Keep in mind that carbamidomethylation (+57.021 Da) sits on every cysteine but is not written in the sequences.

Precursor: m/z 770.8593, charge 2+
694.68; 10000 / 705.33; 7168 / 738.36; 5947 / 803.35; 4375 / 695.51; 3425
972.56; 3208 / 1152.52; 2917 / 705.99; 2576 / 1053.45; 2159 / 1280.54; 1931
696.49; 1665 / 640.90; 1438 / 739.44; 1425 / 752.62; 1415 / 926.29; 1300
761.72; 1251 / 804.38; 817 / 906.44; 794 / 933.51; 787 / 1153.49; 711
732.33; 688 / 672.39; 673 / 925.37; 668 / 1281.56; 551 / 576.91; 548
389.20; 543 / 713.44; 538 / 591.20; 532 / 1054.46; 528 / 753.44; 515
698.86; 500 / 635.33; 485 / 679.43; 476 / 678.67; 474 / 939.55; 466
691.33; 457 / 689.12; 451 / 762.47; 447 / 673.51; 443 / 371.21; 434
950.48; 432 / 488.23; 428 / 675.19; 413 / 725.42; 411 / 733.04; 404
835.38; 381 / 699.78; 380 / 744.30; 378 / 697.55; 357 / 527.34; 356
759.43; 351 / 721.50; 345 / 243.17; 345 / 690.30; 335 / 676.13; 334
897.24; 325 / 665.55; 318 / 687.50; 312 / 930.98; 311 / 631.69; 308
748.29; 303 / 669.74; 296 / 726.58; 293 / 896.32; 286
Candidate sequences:
#1 DGFRDFPAM[Oxidation]VQEL (firm)
PTMs: oxidation on M9 | Intensity explained: 50% | Bonds covered: 9 of 12 | From protein: Lysosomal alpha-glucosidase (GAA, P10253) | Residues: 419-431 | Taxon: Homo sapiens | Precursor neutral mass: 1539.704 Da | Peptide ends: one end was not made by the enzyme
Annotated peaks: y2-H2O 243.17; y3-H2O 371.21; y3 389.20; y4 488.23; b5 591.20; y5 635.33; b11(2+) 640.90; b12(2+) 705.33; y12(2+) 713.44; b6 738.36; b6 iso1 739.44; p-H2O(2+) 761.72; y7 803.35; y7 iso1 804.38; b7 835.38; b8 906.44; y8-NH3 933.51; y8 950.48; b9 1053.45; b9 iso1 1054.46; b10 1152.52; b10 iso1 1153.49; b11 1280.54; b11 iso1 1281.56

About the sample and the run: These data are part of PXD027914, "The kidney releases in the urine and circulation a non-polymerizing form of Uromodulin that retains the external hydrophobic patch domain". Derived from Homo sapiens. The sample: method: Orbitrap Fusion Lumos, chymotrypsin digest, CID. Enzyme used for proteolysis: chymotrypsin. Peptides were fragmented with CID. Low-resolution MS/MS; allow 0.5 m/z on fragment masses.